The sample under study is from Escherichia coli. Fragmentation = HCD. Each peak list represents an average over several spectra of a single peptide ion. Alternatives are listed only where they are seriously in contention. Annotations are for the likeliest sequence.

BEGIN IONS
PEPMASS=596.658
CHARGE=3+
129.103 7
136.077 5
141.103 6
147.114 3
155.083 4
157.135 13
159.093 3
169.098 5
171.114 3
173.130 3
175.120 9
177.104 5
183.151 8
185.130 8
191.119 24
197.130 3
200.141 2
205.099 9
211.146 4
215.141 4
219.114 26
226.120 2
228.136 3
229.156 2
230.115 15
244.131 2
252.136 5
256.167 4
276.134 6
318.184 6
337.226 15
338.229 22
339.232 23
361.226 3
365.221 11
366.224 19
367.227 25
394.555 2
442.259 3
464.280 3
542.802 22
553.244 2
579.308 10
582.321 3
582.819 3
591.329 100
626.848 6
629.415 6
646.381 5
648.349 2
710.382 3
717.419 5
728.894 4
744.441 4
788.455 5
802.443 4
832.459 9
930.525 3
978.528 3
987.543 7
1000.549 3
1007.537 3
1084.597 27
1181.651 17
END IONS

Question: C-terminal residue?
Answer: Arginine, symbol R.

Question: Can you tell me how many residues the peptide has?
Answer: 16 residues.

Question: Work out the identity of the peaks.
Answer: 175.120 is y1 +R, 629.415 is y5, 744.441 is y6 +D, 930.525 is y7 +W, 987.543 is y8 +G, 1084.597 is y9 +P, 542.802 is y9++, 1181.651 is y10 +P, 591.329 is y10++, 626.848 is y11++ +A, 728.894 is y13++ +GF, 219.114 is b2 +FA, 200.141 is y3-NH3++, 582.321 is y10-H2O++, 582.819 is y10-NH3++, 191.119 is a2, 141.103 is AP-CO internal, 155.083 is PG internal, 157.135 is AI-CO internal, 169.098 is AP internal, 171.114 is IG internal, 177.104 is GF-CO internal, 185.130 is AI internal, 205.099 is GF internal, 252.136 is PPG internal, 276.134 is GFA internal, 318.184 is IGF internal, 553.244 is PPGWD internal, 159.093 is Imm-W

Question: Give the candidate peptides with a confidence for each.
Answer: FAIGFAPPGWDNVLKR, very high

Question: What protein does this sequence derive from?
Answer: DNA primase (dnaG, P0ABS5), residues 156 to 171.